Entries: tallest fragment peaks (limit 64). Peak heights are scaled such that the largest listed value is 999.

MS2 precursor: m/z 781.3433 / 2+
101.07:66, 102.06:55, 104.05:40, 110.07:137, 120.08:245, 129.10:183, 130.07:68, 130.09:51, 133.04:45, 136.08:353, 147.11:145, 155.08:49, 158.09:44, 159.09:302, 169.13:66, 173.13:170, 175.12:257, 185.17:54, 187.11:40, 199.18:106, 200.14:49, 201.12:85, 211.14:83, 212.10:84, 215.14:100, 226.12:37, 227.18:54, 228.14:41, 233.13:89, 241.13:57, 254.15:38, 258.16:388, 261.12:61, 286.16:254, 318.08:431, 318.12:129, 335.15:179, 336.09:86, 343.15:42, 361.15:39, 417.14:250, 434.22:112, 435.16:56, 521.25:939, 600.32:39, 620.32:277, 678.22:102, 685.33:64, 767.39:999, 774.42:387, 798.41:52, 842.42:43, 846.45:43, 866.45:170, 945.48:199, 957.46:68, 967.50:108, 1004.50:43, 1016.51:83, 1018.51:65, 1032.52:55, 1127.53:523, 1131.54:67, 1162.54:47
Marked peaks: y1 +R at 175.12; y2 +C[Carbamidomethyl] at 335.15; y3 +V at 434.22; y4 +S at 521.25; y5 +V at 620.32; y6 +F at 767.39; y7 +V at 866.45; y8 +T at 967.50; y9 +C[Carbamidomethyl] at 1127.53; b3 +C[Trioxidation]PS at 336.09; b4 +V at 435.16; y1-NH3 at 158.09; y2-NH3 at 318.12; b3-H2O at 318.08; b4-H2O at 417.14; b6-H2O at 678.22; internal-TV-CO at 173.13; internal-SV at 187.11; internal-TV at 201.12; internal-VC[Carbamidomethyl]T-H2O at 343.15; internal-VC[Carbamidomethyl]T at 361.15; immonium F at 120.08; immonium C(cam) at 133.04
Suggested sequence: C[Trioxidation]PSVC[Carbamidomethyl]TVFVSVC[Carbamidomethyl]R
Probability correct: 85%
Next best: something unlisted (prob. 15%)
Formula: C63H104N18O22S3; Calculated mass: 1560.6735 Da; From protein: Acetyl-CoA carboxylase, putative (Tb08.10K10.720, Q57YR7); Location: 1082-1094; Species: Trypanosoma brucei; Measured neutral mass: 1560.672 Da; Residues the ladder does not order: C1-S3

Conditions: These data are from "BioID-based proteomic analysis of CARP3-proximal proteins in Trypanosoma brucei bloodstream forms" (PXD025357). Taxon: Trypanosoma brucei. Sample conditions: material: cells; time: bloodstream form. The enzyme used for digestion was trypsin. Instrument used: Q Exactive. Where isotope peaks gave a fragment's charge, it was converted to its singly charged m/z.